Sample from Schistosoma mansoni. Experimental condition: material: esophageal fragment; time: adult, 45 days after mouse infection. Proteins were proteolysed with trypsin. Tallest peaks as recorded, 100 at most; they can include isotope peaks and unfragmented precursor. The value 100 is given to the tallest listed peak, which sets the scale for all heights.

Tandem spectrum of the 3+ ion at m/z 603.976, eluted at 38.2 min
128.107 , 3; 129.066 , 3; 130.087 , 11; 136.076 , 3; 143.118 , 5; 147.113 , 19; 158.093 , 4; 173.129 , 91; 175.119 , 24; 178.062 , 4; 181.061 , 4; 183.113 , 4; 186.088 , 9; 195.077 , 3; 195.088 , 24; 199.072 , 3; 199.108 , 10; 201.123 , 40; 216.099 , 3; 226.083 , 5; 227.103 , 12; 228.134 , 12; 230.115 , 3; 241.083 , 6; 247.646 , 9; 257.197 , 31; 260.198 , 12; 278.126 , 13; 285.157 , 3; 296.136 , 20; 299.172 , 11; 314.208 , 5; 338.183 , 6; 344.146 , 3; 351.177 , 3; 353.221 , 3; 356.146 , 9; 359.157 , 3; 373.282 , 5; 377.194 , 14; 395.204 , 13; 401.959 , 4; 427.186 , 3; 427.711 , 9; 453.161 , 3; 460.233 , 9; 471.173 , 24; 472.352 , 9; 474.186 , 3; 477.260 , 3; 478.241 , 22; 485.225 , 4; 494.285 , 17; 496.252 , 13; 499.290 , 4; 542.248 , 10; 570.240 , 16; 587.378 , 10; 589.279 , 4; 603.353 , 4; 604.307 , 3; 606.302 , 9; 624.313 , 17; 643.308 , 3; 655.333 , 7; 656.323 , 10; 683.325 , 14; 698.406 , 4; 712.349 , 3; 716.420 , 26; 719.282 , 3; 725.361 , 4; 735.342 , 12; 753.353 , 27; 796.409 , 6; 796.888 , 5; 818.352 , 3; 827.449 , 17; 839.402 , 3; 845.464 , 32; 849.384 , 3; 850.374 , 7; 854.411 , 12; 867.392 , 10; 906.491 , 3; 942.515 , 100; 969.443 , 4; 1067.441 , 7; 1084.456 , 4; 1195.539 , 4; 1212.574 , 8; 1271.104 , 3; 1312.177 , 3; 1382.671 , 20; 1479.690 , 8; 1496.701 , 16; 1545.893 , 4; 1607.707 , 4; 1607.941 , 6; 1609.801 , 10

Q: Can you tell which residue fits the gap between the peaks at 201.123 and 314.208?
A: The observed gap, 113.085, agrees with the residue mass of leucine or isoleucine (L/I), 113.084.

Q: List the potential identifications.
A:
* SLLNAVKDDTSGDYRR - 99%

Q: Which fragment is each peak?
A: imm Y (136.076), y1-17 (158.093), a2 (173.129), y1 (175.119), b2-18 (183.113), b2 (201.123), y3^2 (247.646), int NAV (285.157), int LNA (299.172), b3 (314.208), int KDD (359.157), y7^2 (427.711), y3-17 (477.260), y8^2 (485.225), y3 (494.285), b5 (499.290), y11^2 (656.323), y12-17^2 (683.325), y14-18^2 (796.409), y14-17^2 (796.888), y7 (854.411), y8 (969.443), y9-17 (1067.441), y9 (1084.456), y10-17 (1195.539), y10 (1212.574), y12 (1382.671), b14 (1479.690), y13 (1496.701), y14 (1609.801)
Likely interfering peptide: GHTVTQENPEEDVLLK, charge 3, m/z 603.64; its peaks: y1 (147.113), b2 (195.088), y2 (260.198), b3 (296.136), y3 (373.282), b4 (395.204), y4 (472.352), b5 (496.252), y5 (587.378), b6 (624.313), y6 (716.420), b7 (753.353), y7 (845.464), b8 (867.392), y8 (942.515)